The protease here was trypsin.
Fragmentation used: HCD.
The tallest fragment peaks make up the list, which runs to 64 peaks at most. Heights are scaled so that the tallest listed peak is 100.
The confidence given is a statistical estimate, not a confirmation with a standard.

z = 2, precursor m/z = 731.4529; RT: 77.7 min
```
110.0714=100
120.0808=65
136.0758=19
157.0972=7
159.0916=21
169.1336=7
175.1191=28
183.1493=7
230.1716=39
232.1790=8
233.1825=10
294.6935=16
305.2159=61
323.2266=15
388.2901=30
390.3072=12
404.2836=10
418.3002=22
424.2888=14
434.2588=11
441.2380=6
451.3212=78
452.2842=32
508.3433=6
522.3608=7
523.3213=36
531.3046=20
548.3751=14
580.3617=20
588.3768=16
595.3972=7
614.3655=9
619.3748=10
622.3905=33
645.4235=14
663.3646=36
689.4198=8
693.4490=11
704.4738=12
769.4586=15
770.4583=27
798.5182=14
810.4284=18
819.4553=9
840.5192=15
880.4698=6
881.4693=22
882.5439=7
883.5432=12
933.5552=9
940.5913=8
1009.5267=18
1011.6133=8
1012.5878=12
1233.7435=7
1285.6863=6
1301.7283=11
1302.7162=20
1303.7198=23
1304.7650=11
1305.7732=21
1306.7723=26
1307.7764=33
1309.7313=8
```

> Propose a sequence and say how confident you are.
  [TMTpro]-FAVFIEK[TMTpro]: 99%

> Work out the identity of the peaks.
* 451.3212 = y1+ +K[TMTpro]
* 580.3617 = y2+ +E
* 693.4490 = y3+ +I
* 840.5192 = y4+ +F
* 452.2842 = b1+ +[TMTpro]-F
* 523.3213 = b2+ +A
* 622.3905 = b3+ +V
* 769.4586 = b4+ +F
* 882.5439 = b5+ +I
* 424.2888 = a1+
* 120.0808 = Imm-F
* 305.2159 = cleaved tag